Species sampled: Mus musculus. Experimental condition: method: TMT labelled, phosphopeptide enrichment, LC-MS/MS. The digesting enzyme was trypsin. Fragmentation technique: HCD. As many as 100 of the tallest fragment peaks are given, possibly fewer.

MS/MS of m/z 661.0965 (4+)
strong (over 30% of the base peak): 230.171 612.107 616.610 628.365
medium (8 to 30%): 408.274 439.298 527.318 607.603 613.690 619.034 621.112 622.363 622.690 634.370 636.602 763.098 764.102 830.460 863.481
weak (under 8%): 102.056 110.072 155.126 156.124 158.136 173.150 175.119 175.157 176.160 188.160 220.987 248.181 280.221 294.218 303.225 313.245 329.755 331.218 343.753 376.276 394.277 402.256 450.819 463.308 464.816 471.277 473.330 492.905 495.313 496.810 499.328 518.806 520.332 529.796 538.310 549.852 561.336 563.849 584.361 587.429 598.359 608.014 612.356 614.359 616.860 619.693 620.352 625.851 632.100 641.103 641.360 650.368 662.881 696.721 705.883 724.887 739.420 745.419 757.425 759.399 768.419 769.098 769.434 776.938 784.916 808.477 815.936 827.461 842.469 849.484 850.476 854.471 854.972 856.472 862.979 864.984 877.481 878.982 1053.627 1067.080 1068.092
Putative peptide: (+229.16)-K(+229.16)VELS(+79.97)ES(+79.97)EEDK(+229.16)GSK(+229.16), good, 90%
PTMs: a TMT 6/10/11-plex tag on the N-terminus, a TMT 6/10/11-plex tag on K1, phosphorylation on S5, phosphorylation on S7, a TMT 6/10/11-plex tag on K11 and a TMT 6/10/11-plex tag on K14; Elemental formula: C96[13C]16H191N21[15N]4O42P2; Calculated mass: 2640.3472 Da; Precursor error: +3.7 ppm; Backbone bonds with an ion: 11 of 13; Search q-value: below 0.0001; Residues the ladder does not order: S5-S7
Explained peaks:
y1 +K(+229.16) 376.28
y2 +S 463.31
y3 +G 520.33
y4²⁺ +K(+229.16) 439.30
y5²⁺ +D 496.81
y6²⁺ +E 561.34
y7²⁺ +E 625.85
b1 +(+229.16)-K(+229.16) 587.43
b1²⁺ 294.22
b2²⁺ +V 343.75
b3²⁺ +E 408.27
b4²⁺ +L 464.82
y9-H3PO4²⁺ 724.89
b5-H3PO4²⁺ 499.33
b6-H3PO4²⁺ 563.85
p-H3PO4⁴⁺ 636.60
E immonium 102.06
cleaved tag 230.17